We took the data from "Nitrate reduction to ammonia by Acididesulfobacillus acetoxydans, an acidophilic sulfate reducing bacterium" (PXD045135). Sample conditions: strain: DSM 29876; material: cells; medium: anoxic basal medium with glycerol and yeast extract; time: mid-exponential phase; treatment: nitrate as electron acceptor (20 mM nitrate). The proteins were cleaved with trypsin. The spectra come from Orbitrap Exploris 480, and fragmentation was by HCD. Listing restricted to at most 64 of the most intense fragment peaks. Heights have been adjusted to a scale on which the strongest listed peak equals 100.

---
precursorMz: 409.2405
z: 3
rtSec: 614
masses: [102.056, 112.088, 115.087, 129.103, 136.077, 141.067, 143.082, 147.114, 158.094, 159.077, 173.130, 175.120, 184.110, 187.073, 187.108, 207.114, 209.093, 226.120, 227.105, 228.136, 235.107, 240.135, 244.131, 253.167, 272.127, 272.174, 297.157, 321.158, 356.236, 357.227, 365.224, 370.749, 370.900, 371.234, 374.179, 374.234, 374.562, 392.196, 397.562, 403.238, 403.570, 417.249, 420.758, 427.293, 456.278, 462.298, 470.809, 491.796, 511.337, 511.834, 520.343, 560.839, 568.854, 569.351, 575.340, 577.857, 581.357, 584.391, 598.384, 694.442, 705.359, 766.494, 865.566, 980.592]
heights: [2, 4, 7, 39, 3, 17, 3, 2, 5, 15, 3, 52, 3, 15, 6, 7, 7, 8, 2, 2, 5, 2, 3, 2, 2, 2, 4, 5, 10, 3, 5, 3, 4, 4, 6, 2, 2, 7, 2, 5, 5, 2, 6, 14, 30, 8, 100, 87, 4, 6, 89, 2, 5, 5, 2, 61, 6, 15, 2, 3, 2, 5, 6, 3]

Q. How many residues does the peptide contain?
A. It contains 11 residues.

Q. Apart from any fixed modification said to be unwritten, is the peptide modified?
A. Modifications to report: none.

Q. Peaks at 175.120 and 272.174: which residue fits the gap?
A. Between the peaks lies a gap of 97.054, matching proline (P), for which the residue mass is 97.053.

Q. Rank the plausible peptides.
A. DKAAELGLRPR, 0.98

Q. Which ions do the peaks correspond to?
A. 175.120: y1; 272.174: y2; 598.384: y5; 356.236: y6²⁺; 420.758: y7²⁺; 456.278: y8²⁺; 491.796: y9²⁺; 370.900: y10³⁺; 244.131: b2; 158.094: y1-NH3; 581.357: y5-NH3; 694.442: y6-NH3; 226.120: b2-H2O; 227.105: b2-NH3; 297.157: b3-H2O; 403.238: precursor-H2O³⁺; 403.570: precursor-NH3³⁺; 272.127: internal AAE; 102.056: imm. E; 112.088: imm. R-NH3; 371.234: y10³⁺ M+1